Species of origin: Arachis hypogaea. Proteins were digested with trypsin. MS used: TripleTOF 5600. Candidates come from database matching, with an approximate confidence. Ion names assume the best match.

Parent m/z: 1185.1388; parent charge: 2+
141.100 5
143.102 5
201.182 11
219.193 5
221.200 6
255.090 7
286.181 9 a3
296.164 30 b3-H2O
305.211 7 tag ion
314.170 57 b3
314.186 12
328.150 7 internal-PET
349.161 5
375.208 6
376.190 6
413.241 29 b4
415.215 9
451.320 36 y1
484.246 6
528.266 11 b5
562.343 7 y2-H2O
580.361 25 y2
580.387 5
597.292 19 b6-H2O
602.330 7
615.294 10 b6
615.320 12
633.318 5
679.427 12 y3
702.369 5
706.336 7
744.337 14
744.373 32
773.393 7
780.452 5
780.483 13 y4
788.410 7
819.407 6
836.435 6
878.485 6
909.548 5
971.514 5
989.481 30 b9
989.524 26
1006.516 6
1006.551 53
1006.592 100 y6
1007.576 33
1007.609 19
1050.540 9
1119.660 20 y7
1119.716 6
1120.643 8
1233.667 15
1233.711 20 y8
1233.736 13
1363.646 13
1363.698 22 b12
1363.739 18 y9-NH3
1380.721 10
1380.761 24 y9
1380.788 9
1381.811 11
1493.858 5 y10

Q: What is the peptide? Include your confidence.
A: [+42.0106]-ASIVDSFNLFNLPETVEK[+304.2054]
Chance of being right: 0.99

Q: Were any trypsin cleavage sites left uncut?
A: There are none.

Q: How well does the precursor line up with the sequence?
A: We calculate m/z 1185.1307, so the error is +6.8 ppm.

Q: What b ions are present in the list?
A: b3, b4, b5, b6, b9 and b12.